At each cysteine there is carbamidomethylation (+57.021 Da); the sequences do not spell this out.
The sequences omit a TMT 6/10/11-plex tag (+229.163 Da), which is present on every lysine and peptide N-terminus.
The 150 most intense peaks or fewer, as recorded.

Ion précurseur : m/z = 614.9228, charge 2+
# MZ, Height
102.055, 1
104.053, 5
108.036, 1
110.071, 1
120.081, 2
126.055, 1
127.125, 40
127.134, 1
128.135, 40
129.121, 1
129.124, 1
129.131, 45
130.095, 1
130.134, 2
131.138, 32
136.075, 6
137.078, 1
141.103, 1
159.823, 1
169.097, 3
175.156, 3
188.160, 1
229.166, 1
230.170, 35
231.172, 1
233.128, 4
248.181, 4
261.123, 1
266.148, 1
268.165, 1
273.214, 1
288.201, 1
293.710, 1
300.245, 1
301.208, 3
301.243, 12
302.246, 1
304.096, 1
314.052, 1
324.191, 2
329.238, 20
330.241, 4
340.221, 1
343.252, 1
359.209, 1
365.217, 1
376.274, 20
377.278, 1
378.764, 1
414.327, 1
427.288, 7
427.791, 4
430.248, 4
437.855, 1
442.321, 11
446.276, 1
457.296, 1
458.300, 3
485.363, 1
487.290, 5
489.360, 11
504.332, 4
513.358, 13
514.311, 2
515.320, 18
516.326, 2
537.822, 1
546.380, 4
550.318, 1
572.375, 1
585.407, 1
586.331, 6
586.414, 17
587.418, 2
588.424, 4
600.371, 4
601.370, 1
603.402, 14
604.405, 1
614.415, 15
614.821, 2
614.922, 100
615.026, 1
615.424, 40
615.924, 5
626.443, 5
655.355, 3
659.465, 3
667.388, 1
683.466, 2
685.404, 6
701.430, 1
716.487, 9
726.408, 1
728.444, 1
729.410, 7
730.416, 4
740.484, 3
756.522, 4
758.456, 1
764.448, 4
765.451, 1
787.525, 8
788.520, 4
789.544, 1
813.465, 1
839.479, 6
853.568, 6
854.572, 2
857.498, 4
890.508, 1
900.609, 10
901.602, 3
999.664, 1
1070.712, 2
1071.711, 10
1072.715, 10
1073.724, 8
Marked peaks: 127.13 -> reporter, 127.13 -> reporter, 128.14 -> reporter, 129.12 -> reporter, 129.13 -> reporter, 130.13 -> reporter, 131.14 -> reporter, 230.17 -> cleaved tag, 231.17 -> cleaved tag iso1, 301.24 -> a1, 302.25 -> a1 iso1, 329.24 -> b1, 330.24 -> b1 iso1, 376.27 -> y1, 377.28 -> y1 iso1, 414.33 -> a2, 442.32 -> b2, 485.36 -> a3, 489.36 -> y2, 513.36 -> b3, 546.38 -> y3, 603.40 -> y4, 604.41 -> y4 iso1, 614.92 -> prec^2, 615.42 -> prec^2 iso1, 615.92 -> prec^2 iso2, 626.44 -> b4, 683.47 -> b5, 716.49 -> y5, 740.48 -> b6, 787.53 -> y6, 853.57 -> b7, 854.57 -> b7 iso1, 900.61 -> y7
Putative IDs: {"VLAIGGLK": "high, 99%"}
Modified residues: only the fixed ones; Formula: C52[13C]8H107N11[15N]2O13; Precursor error: -0.8 ppm; Cleavages seen: 7 of 7; Protein: Lon protease (lon, A0A5P6NBC9); Order not fixed by the main ion series: none
Further peaks fit a co-eluting peptide: IGADVATMPPAVIK (3+, m/z 614.37): 588.42 -> y3, 659.47 -> y4, 685.40 -> b5, 756.52 -> y5, 857.50 -> b7

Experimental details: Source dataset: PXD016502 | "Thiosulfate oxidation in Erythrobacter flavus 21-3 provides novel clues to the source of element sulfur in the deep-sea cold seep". Organism(s): Qipengyuania flava. Sample details: strain: 21-3; genome: CP032228; material: cells; genotype: wild type; medium: 2216E marine broth in artificial seawater. The proteins underwent trypsin digestion. How were the spectra acquired? On Q Exactive Plus, using HCD.